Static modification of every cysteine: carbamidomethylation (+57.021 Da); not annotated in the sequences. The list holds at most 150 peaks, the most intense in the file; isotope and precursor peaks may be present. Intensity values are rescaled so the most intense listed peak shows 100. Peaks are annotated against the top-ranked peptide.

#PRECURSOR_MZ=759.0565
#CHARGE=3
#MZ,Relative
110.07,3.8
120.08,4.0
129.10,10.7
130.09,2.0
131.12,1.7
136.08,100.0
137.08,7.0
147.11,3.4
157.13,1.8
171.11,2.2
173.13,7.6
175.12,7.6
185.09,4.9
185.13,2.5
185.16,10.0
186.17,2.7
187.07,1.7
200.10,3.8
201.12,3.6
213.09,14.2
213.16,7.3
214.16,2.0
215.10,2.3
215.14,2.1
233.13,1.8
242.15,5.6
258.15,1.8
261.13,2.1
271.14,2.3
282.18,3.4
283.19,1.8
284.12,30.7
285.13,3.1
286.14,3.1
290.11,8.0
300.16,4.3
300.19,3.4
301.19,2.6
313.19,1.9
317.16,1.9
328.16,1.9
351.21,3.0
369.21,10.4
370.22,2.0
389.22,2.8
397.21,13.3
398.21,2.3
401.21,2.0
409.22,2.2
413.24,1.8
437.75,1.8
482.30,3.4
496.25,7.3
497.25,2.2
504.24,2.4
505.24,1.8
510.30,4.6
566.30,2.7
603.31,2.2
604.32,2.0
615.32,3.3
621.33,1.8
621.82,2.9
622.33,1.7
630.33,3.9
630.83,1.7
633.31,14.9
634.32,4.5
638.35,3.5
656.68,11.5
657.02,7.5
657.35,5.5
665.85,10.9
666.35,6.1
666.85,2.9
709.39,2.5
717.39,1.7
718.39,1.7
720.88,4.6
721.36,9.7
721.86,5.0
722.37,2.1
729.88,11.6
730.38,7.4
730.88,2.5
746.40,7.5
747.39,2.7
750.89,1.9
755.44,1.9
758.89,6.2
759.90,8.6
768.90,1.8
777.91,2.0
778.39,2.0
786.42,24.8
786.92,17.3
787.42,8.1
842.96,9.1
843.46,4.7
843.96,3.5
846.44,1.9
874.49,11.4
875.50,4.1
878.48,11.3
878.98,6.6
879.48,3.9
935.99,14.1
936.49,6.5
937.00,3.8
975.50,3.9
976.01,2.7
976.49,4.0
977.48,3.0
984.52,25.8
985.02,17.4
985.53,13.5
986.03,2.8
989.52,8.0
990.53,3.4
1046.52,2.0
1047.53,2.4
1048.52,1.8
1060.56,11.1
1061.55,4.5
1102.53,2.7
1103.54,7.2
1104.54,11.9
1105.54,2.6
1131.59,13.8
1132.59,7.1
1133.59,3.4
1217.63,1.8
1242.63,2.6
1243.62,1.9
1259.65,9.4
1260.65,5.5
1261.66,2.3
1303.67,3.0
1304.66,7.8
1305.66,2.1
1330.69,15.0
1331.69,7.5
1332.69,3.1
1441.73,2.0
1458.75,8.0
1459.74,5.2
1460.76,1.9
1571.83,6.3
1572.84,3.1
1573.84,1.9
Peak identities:
175.12: y(1)
409.22: y(3)
496.25: y(4)
633.31: y(5)
317.16: y(5)^2
746.40: y(6)
874.49: y(7)
437.75: y(7)^2
989.52: y(8)
1060.56: y(9)
1131.59: y(10)
566.30: y(10)^2
1259.65: y(11)
630.33: y(11)^2
1330.69: y(12)
665.85: y(12)^2
1458.75: y(13)
729.88: y(13)^2
1571.83: y(14)
786.42: y(14)^2
842.96: y(15)^2
878.48: y(16)^2
935.99: y(17)^2
984.52: y(18)^2
656.68: y(18)^3
977.48: b(19)^2
1242.63: y(11)-NH3
621.33: y(11)-H2O^2
621.82: y(11)-NH3^2
1441.73: y(13)-NH3
720.88: y(13)-H2O^2
721.36: y(13)-NH3^2
777.91: y(14)-NH3^2
976.01: y(18)-NH3^2
290.11: b(3)-H2O
157.13: internal AI-CO
185.09: internal PD-CO
185.13: internal AI
187.07: internal DA
200.10: internal QA
213.09: internal PD
233.13: internal YP-CO
242.15: internal LQ
261.13: internal YP
271.14: internal AQA
284.12: internal PDA
300.16: internal DAI
313.19: internal LQA
328.16: internal QAQ
397.21: internal PDAI
413.24: internal DAIL
510.30: internal PDAIL
638.35: internal PDAILQ
110.07: H immonium
120.08: F immonium
136.08: Y immonium
137.08: Y immonium isotope
285.13: internal PDA isotope
398.21: internal PDAI isotope
630.83: y(11)^2 isotope
634.32: y(5) isotope
657.02: y(18)^3 isotope
657.35: y(18)^3 2nd isotope
666.35: y(12)^2 isotope
666.85: y(12)^2 2nd isotope
721.86: y(13)-NH3^2 isotope
722.37: y(13)-NH3^2 2nd isotope
730.38: y(13)^2 isotope
730.88: y(13)^2 2nd isotope
786.92: y(14)^2 isotope
787.42: y(14)^2 2nd isotope
843.46: y(15)^2 isotope
843.96: y(15)^2 2nd isotope
875.50: y(7) isotope
878.98: y(16)^2 isotope
879.48: y(16)^2 2nd isotope
936.49: y(17)^2 isotope
937.00: y(17)^2 2nd isotope
985.02: y(18)^2 isotope
985.53: y(18)^2 2nd isotope
986.03: y(18)^2 3rd isotope
990.53: y(8) isotope
1061.55: y(9) isotope
1132.59: y(10) isotope
1133.59: y(10) 2nd isotope
1243.62: y(11)-NH3 isotope
1260.65: y(11) isotope
1261.66: y(11) 2nd isotope
1331.69: y(12) isotope
1332.69: y(12) 2nd isotope
1459.74: y(13) isotope
1460.76: y(13) 2nd isotope
1572.84: y(14) isotope
1573.84: y(14) 2nd isotope
Interpretation: GSYPDAILQAQAADKIHSSFR
Confidence in the match: 99%
Modifications: none
Formula: C100H155N29O32
Calculated mass: 2274.1393 Da
Precursor error: +3.7 ppm
Species: Homo sapiens
Stretches of unproven order: G1-Y3

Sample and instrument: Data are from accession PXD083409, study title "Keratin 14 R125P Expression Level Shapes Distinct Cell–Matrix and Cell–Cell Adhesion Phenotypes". Sample from Homo sapiens. Sample details: material: integrin adhesion complexes from keratinocytes; time: 72 h culture; extract: DTBP-crosslinked integrin adhesion complex isolation, in-gel trypsin digestion. Proteins were cut into peptides with trypsin. Data were collected on Q Exactive HF.